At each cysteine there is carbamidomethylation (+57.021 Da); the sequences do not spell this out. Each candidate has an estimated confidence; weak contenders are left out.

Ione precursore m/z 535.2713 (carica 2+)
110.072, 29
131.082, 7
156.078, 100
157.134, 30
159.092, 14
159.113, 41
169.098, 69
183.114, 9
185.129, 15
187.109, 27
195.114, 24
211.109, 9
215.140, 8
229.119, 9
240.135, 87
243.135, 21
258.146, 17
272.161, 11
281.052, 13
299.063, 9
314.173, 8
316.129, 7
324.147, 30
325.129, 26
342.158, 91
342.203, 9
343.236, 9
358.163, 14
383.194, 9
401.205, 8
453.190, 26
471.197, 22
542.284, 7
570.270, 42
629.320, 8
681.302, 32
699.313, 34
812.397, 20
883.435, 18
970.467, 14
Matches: {"VSALEVEWH": 0.99}
PTMs: none | Molecular formula: C49H72N12O15 | Precursor error: +3.8 ppm | Source protein: Malonate--CoA ligase ACSF3, mitochondrial (ACSF3, Q4G176) | Species: Homo sapiens | Residues the ladder does not order: none
Labelled peaks: 110.072 imm H; 156.078 y1; 157.134 internal AL-CO; 159.092 imm W; 159.113 a2; 169.098 b2-H2O; 185.129 internal AL; 187.109 b2; 211.109 internal EV-H2O; 215.140 internal LE-CO; 229.119 internal EV; 240.135 b3-H2O; 243.135 internal LE; 258.146 b3; 272.161 internal SAL; 314.173 internal ALE; 316.129 internal EW; 324.147 y2-H2O; 342.158 y2; 342.203 internal LEV; 358.163 internal EVE; 401.205 internal SALE; 453.190 y3-H2O; 471.197 y3; 570.270 y4; 681.302 y5-H2O; 699.313 y5; 812.397 y6; 883.435 y7; 970.467 y8

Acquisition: The origin of the sample is Homo sapiens. For these spectra the fragmentation method was HCD.